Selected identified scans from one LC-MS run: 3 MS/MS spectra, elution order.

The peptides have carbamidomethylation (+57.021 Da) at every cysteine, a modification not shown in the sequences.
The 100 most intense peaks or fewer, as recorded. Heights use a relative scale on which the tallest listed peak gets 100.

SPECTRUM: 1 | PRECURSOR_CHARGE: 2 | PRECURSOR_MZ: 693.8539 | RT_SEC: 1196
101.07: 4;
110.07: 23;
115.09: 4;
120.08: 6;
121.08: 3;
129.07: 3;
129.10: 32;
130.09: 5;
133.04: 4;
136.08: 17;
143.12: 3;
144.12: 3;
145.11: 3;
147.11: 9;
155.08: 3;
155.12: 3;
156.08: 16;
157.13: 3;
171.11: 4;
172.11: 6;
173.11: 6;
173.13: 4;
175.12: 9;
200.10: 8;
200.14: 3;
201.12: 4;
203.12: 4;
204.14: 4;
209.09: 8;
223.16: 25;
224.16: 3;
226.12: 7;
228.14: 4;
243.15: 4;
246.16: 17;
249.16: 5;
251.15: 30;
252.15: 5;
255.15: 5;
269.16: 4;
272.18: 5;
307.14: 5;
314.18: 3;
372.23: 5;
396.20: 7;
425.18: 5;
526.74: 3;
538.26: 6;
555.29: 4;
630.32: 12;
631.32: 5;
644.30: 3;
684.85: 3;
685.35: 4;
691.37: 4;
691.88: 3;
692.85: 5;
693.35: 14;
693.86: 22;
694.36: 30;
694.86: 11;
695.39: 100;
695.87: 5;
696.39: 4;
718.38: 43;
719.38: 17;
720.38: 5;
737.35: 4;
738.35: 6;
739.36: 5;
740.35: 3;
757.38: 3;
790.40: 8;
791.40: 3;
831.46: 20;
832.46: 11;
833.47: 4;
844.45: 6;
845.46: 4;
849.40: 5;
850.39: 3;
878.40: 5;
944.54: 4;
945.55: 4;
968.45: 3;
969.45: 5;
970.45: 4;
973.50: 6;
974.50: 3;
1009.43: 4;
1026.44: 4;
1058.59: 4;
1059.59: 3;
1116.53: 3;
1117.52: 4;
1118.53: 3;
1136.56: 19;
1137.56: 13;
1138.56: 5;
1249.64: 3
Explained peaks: imm. H 110.07; imm. Y 136.08; y1 175.12; a2 223.16; a2 M+1 224.16; y2 246.16; b2 251.15; b2 M+1 252.15; b3-H2O 396.20; y6 630.32; y6 M+1 631.32; b5 644.30; precursor-H2O++ 684.85; precursor-H2O++ M+1 685.35; precursor++ 693.86; precursor++ M+1 694.36; precursor++ M+2 694.86; y8 844.45; y8 M+1 845.46; y9 973.50; y9 M+1 974.50; y10 1136.56; y10 M+1 1137.56; y10 M+2 1138.56; y11 1249.64
Sequence: HLYETIPATDAR
Posterior probability: 99%
Probably mixed in: GAAQNIIPSSTGAAK, charge 2, m/z 693.37; its peaks: b2 129.07; y1 147.11; b3 200.10; b6 555.29; y8 718.38; y9 831.46; y10 944.54; y11 1058.59

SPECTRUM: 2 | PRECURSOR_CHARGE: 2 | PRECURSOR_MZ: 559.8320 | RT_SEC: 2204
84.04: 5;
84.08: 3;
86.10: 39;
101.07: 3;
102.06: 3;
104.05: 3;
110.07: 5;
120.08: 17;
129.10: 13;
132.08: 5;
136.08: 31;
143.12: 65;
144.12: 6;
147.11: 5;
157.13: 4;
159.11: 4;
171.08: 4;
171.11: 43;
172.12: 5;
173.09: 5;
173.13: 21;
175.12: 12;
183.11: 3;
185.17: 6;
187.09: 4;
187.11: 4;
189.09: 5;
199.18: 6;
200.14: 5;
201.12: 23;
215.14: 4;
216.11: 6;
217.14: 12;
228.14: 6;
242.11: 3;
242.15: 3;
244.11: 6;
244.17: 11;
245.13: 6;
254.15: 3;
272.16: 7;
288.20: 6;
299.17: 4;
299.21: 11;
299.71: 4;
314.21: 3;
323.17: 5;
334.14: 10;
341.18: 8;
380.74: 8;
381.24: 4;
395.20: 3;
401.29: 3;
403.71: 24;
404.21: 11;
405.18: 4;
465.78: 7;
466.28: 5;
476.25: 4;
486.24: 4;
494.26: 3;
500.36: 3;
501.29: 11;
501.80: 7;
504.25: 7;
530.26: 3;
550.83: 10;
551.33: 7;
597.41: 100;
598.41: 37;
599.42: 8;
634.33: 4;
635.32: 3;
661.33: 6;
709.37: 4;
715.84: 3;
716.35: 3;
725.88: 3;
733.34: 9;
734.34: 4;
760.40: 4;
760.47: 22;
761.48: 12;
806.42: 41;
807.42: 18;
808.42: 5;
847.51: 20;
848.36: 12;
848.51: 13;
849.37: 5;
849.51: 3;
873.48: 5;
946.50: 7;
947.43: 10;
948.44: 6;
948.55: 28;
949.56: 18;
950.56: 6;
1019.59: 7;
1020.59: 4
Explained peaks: imm. L/I 86.10; imm. Y 136.08; a2 143.12; a2 M+1 144.12; TS-H2O internal 171.08; b2 171.11; b2 M+1 172.12; AT internal 173.09; y1 175.12; TS internal 189.09; a3 244.17; b3-H2O 254.15; b3 272.16; y2 288.20; y5++ 299.21; y5++ M+1 299.71; b4-H2O 341.18; y6++ 380.74; y6++ M+1 381.24; y3 401.29; y8-H2O++ 465.78; y8-H2O++ M+1 466.28; y4 500.36; y9-H2O++ 501.29; y9-H2O++ M+1 501.80; b5-H2O 504.25; precursor-H2O++ 550.83; precursor-H2O++ M+1 551.33; y5 597.41; y5 M+1 598.41; y5 M+2 599.42; y6 760.47; y6 M+1 761.48; y7 847.51; y7 M+1 848.51; y7 M+2 849.51; y8 948.55; y8 M+1 949.56; y8 M+2 950.56; y9 1019.59; y9 M+1 1020.59
Sequence: VATSYPVILR
Posterior probability: 99%

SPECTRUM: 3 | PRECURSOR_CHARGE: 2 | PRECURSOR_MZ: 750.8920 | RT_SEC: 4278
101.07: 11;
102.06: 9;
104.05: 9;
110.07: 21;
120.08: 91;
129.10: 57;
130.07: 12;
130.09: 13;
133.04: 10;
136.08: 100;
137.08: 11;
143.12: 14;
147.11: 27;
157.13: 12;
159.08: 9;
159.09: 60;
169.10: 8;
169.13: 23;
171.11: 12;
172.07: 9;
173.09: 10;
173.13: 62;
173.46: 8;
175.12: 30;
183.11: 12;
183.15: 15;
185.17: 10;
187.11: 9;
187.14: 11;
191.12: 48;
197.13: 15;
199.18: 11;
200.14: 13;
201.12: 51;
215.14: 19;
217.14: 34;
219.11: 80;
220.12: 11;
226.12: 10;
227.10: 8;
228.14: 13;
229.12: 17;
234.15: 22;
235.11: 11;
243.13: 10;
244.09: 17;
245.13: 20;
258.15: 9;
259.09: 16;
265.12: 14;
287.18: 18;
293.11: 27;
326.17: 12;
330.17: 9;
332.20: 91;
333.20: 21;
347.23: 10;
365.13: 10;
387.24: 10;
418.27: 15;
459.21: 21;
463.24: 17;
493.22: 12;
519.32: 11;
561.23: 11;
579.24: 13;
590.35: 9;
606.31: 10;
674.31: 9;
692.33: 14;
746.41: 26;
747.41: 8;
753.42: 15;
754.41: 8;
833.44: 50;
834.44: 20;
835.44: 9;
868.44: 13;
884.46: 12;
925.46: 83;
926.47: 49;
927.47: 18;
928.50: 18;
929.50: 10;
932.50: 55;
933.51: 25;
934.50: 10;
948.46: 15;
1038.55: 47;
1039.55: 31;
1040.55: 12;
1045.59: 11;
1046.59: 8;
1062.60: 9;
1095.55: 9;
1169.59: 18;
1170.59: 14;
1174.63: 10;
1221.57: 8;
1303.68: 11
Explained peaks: imm. M 104.05; imm. F 120.08; y1-H2O 129.10; y1-NH3 130.09; imm. Y 136.08; imm. Y M+1 137.08; y1 147.11; a2 191.12; b2 219.11; b2 M+1 220.12; y2 234.15; b3 332.20; b3 M+1 333.20; y3 347.23; y4 418.27; b4 463.24; y5 519.32; y6 590.35; y7 753.42; y7 M+1 754.41; y8 868.44; y9 925.46; y9 M+1 926.47; y9 M+2 927.47; y10 1038.55; y10 M+1 1039.55; y10 M+2 1040.55; y11 1169.59; y11 M+1 1170.59
Sequence: FALMIGDYATAISK
Posterior probability: 99%

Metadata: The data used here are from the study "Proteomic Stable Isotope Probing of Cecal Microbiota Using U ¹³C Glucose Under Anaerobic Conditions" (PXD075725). Proteomic stable isotope probing was used to identify active members of mouse cecal microbiota that assimilate carbon from glucose. Cecal microbiota were incubated anaerobically in deoxygenated M9 medium with 100% U-13C glucose, and proteins were analysed by metaproteomics to measure 13C incorporation. Conditions of this sample: organism: mouse cecal microbiota; treatment: 100% U-13C glucose labelling; medium: deoxygenated M9 medium with 0.3 g/L sodium thioglycolate; setting: anaerobic incubation. Protein cleavage by trypsin. Peptides were fragmented with HCD and the spectra were recorded on Orbitrap Fusion Lumos.